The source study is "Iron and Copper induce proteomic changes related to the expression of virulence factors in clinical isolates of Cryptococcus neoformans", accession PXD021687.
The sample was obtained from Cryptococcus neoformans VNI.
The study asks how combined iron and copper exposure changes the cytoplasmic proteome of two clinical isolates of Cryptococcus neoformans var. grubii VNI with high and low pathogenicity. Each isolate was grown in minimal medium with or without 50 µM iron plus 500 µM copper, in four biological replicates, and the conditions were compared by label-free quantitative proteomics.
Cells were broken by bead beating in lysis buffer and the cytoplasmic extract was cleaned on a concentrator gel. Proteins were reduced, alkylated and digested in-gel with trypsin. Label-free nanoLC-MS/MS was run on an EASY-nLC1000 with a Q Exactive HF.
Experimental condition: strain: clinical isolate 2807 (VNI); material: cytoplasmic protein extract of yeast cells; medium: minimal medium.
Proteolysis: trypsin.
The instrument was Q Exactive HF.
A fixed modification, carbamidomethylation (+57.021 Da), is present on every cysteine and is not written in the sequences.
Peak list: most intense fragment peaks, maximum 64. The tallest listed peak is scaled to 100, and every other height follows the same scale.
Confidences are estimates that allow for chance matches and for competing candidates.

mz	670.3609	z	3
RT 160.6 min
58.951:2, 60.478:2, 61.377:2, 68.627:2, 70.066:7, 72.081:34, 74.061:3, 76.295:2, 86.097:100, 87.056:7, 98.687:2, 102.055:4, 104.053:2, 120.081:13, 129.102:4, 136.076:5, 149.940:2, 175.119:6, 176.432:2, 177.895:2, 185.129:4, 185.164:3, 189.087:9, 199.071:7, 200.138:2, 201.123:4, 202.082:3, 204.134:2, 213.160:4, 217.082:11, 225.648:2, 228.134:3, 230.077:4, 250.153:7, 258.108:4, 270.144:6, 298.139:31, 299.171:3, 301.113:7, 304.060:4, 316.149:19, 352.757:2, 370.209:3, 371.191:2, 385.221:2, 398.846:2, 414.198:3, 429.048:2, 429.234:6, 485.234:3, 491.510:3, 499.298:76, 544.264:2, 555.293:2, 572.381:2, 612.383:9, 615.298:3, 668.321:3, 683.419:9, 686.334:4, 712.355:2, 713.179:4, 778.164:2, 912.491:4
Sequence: DTVLDAALNLANDAIPNIR
Confidence: almost certain, 99%
Alternative assignments: n/a
Mods: none; Molecular formula: C86H145N25O30; Monoisotopic mass: 2008.0589 Da; Matched intensity: 83%; Source protein: Protein phosphatase 2 (Formerly 2A), regulatory subunit A (CNAG_07914, J9W0H1); Location: 518-536; Taxon: Cryptococcus neoformans; Neutral mass: 2008.061 Da
Fragment ions:
86.10,L/I immonium
499.30,y4
72.08,V immonium
298.14,b3-H2O
316.15,b3
217.08,b2
189.09,a2
683.42,y6
612.38,y5
199.07,b2-H2O
70.07,P immonium
250.15,y4^2
301.11,int(AND)
87.06,N immonium
175.12,y1
429.23,b4
686.33,b7
213.16,int(VL)
230.08,int(ND)
201.12,int(TV)
185.13,int(AL)
258.11,int(DAA)
912.49,y8
228.13,int(LN)
74.06,T immonium
185.16,int(VL-CO)
299.17,int(ALN)
202.08,int(ND-CO)
414.20,int(LAND)
668.32,b7-H2O
615.30,b6
370.21,int(AALN)
371.19,int(LDAA)
544.26,b5
200.14,int(LN-CO)
385.22,y3-NH3